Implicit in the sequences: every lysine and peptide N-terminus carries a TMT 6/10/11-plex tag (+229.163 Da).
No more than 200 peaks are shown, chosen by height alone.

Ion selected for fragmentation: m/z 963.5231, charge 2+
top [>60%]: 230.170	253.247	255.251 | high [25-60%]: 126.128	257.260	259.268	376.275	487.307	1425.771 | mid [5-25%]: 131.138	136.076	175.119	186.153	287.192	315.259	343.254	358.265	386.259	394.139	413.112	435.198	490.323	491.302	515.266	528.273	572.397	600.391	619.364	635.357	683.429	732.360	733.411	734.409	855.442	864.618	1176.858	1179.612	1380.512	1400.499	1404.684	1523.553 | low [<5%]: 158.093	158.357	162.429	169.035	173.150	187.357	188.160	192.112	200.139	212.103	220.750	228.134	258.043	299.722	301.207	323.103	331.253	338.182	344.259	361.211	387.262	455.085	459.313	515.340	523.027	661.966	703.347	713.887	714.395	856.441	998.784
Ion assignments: y1 at 376.275; y2 at 491.302; y4 at 635.357; y6 at 855.442; y9 at 1179.612; b1 at 287.192; b2 at 386.259; b3 at 487.307; b4 at 600.391; b5-64 at 683.429; a2 at 358.265; a3 at 459.313; a4 at 572.397; immonium Y at 136.076; tag ion at 230.170; reporter at 126.128; reporter at 131.138; b2 M+1 at 387.262; y6 M+1 at 856.441
Candidate peptides:
1. GVTLM[+15.9949]PNIGYGSDK, probability 0.99
PTMs: oxidation on M5
Elemental formula: C79[13C]8H142N18[15N]2O26S
Calculated monoisotopic mass: 1925.0334 Da
Explained intensity: 37%
Bond coverage: 9 of 13
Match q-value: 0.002
Neutral mass: 1925.032 Da
Residues whose order the peaks leave open: P6-I8, G9-Y10, G11-S12

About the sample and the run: Taxon: Lathyrus oleraceus subsp. oleraceus. enzyme=trypsin. Data were collected on Q Exactive.